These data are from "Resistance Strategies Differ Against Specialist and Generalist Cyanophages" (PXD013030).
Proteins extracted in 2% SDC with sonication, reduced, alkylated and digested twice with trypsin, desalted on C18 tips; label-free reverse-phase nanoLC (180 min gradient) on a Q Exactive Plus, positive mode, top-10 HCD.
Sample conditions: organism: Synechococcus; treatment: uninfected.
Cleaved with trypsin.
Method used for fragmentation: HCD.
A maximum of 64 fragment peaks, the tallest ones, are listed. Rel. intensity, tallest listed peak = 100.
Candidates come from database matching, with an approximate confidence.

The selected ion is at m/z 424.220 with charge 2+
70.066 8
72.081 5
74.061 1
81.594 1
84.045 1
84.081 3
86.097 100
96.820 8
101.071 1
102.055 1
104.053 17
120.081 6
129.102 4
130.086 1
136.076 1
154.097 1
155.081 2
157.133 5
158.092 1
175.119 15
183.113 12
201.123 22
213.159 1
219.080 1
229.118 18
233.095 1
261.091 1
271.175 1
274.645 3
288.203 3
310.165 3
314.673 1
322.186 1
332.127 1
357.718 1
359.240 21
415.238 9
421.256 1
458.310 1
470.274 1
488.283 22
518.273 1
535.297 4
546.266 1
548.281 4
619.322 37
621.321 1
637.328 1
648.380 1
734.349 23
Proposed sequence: LDMEAIR (99%)
Elemental formula: C35H62N10O12S
Intensity explained: 75%
Bonds covered: 6 of 6
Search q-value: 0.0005
Annotation:
- y1, 175.119
- y2, 288.203
- y3, 359.240
- y4, 488.283
- y5, 619.322
- y5²⁺, 310.165
- y6, 734.349
- b2, 229.118
- y1-NH3, 158.092
- y2-NH3, 271.175
- y4-H2O, 470.274
- a2, 201.123
- int ME-CO, 233.095
- int ME, 261.091
- int MEA, 332.127
- immonium E-H2O, 84.045
- immonium L/I, 86.097
- immonium E, 102.055
- immonium M, 104.053